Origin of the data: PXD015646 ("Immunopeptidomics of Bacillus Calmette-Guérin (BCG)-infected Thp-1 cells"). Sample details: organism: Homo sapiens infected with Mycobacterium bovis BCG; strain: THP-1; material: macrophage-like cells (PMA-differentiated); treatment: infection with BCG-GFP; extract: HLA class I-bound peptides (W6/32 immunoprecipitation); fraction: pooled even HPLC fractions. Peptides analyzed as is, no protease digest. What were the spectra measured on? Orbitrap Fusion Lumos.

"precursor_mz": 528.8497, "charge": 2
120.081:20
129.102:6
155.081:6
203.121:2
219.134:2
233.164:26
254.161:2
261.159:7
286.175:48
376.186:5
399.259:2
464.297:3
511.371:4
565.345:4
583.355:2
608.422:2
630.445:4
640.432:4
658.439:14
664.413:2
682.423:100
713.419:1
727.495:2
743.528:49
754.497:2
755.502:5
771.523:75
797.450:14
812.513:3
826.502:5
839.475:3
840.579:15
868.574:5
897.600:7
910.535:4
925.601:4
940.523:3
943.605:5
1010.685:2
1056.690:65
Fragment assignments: immonium F at 120.081; y3 at 286.175; y4 at 399.259; b4 at 511.371; a5 at 630.445; b5-H2O at 640.432; b5 at 658.439; a6 at 743.528; b6-NH3 at 754.497; b6 at 771.523; a7 at 840.579; b7 at 868.574; a8 at 897.600; b8 at 925.601; prec at 1056.690
Likeliest peptide: RLLKFIPGL [secure]
PTMs: none | Formula: C52H89N13O10 | Theoretical neutral mass: 1055.6855 Da | Error: -0.7 ppm | Share of listed intensity explained: 60% | Bonds covered: 5 of 8 | Protein match: Protein TAMALIN (TAMALIN, Q7Z6J2) | Position in protein: 376-384 | Neutral mass: 1055.685 Da